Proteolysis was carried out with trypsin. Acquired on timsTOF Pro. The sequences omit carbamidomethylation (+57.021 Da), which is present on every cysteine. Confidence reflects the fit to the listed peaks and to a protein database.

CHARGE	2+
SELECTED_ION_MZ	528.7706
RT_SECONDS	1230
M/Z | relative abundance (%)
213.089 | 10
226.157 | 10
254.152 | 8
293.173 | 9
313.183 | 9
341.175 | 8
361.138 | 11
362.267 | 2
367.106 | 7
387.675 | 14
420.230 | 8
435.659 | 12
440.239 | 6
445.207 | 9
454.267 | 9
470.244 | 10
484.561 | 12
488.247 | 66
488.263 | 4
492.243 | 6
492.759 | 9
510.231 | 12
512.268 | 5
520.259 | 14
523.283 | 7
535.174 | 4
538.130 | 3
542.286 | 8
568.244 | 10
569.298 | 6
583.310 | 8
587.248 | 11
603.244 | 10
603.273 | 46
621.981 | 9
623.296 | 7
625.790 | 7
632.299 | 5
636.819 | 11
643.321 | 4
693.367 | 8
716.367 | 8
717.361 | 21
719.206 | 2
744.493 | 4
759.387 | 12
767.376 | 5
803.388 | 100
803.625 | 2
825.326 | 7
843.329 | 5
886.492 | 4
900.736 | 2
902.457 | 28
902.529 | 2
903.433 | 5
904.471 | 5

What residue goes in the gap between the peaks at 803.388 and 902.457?
The separation is 99.069, consistent with valine (V) at residue mass 99.068.

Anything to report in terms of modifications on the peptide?
No reportable modification.

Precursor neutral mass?
1055.527 Da = 2 × (m/z − 1.00728).

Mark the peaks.
ion	m/z
y4	488.247
y5 +D	603.273
y6 +I	716.367
y7 +S	803.388
y8 +V	902.457
b3 +GPV	254.152
b5 +SI	454.267
b6 +D	569.298
y4-18	470.244
a3	226.157
precursor-17^2	520.259
int. DP	213.089
int. PVSID	512.268

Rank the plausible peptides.
GPVSIDPESR
Assignment confidence: secure

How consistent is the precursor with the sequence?
Theoretical m/z 528.7696; mass error +1.8 ppm.

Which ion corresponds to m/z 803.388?
The peak at m/z 803.388 is the ion y7, which here means the last 7 residues (SIDPESR), charge 1+.

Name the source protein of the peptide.
Leu/Ile/Val-binding protein homolog 6 (BruAb2_0578, Q578E0), residues 343 to 352.

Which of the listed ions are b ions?
b3, b5 and b6.